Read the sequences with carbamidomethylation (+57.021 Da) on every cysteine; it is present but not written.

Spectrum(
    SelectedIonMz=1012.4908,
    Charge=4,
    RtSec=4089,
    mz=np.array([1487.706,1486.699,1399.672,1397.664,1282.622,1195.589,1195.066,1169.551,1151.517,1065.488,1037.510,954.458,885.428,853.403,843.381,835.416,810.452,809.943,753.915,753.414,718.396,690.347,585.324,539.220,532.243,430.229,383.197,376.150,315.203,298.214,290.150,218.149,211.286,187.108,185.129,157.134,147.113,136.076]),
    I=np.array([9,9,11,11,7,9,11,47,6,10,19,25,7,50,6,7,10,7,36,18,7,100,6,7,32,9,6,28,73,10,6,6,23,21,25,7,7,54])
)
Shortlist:
  ALIEGTYSGFGTPIGSHYAPVDPGYVDLSQTYPYDPAK: highly likely, 90%
Modified residues: none
Elemental formula: C187H268N42O59
Precursor error: +2.0 ppm
Intensity explained: 69%
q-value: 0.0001
Peak annotations:
136.076	immonium Y
147.113	y1
157.134	a2
185.129	b2
218.149	y2
298.214	b3
315.203	y3
376.150	int(PYD)
430.229	y4
532.243	int(PGYVD)
585.324	b6
690.347	y6
835.416	b8
853.403	y7
954.458	y8
1065.488	y9-NH3
1169.551	y10
1282.622	y11
1397.664	y12

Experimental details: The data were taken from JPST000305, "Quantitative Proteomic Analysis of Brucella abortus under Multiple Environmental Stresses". Source species: Brucella abortus. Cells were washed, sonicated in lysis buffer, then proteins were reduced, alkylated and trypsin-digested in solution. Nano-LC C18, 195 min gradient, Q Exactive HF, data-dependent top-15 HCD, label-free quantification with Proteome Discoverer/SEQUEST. Recorded for this sample: strain: 104-M; material: cells. The peptides result from digestion with trypsin.